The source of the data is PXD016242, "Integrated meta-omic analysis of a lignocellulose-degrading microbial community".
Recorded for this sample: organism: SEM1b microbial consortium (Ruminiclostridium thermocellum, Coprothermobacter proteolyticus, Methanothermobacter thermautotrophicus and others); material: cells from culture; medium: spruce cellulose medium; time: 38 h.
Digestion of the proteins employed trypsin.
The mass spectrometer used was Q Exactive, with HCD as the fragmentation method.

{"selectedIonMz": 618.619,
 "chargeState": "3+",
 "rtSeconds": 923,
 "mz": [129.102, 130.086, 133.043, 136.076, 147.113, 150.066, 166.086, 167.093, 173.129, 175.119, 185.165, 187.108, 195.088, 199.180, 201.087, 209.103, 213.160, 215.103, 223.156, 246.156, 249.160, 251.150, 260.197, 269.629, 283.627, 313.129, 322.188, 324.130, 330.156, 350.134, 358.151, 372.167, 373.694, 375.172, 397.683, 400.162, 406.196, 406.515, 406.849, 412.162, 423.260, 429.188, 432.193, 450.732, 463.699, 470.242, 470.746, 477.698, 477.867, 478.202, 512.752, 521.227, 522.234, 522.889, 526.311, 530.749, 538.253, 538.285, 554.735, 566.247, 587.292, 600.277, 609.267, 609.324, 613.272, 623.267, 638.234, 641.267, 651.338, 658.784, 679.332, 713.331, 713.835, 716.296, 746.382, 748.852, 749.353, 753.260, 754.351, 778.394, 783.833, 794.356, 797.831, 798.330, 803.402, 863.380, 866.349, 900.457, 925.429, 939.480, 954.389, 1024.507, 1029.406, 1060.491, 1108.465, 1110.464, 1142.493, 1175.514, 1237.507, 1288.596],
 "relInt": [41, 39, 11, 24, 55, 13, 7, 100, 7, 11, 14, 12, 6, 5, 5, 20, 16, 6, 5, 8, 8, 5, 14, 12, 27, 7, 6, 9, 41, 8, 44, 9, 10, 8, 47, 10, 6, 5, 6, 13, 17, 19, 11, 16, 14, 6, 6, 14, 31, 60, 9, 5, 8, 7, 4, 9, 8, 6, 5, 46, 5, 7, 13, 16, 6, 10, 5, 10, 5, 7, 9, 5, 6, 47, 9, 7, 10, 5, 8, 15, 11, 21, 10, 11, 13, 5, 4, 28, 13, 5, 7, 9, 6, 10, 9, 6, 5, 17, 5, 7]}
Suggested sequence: (cam)-HYAHIDC(cam)PGHADYIK
Chance of being right: 45%
Competing matches: H(cam)YAHIDC(cam)PGHADYIK, 40%
Peak assignments, assuming the first:
129.102  y1-18
130.086  y1-17
133.043  imm. C(cam)
136.076  imm. Y
147.113  y1
167.093  a1
195.088  b1
209.103  int(AH)
223.156  int(HI-28)
251.150  int(HI)
260.197  y2
283.627  b4(2+)
322.188  int(AHI)
324.130  int(HAD)
330.156  a2
350.134  int(ADY)
358.151  b2
372.167  int(YAH)
373.694  y6(2+)
397.683  b6(2+)
423.260  y3
429.188  b3
450.732  y8(2+)
477.698  b7(2+)
478.202  int(PGHAD)
522.234  y9-17(2+)
530.749  y9(2+)
538.253  a4
538.285  y4
554.735  b9(2+)
566.247  b4
609.324  y5
623.267  b10(2+)
641.267  int(PGHADY)
651.338  a5
658.784  b11(2+)
679.332  b5
713.331  y12(2+)
713.835  y12(2+) 13C
716.296  b12(2+)
746.382  y6
748.852  y13(2+)
749.353  y13(2+) 13C
794.356  b6
797.831  b13(2+)
798.330  b13(2+) 13C
803.402  y7
900.457  y8
954.389  b7
1060.491  y9
1108.465  b9
1175.514  y10
1288.596  y11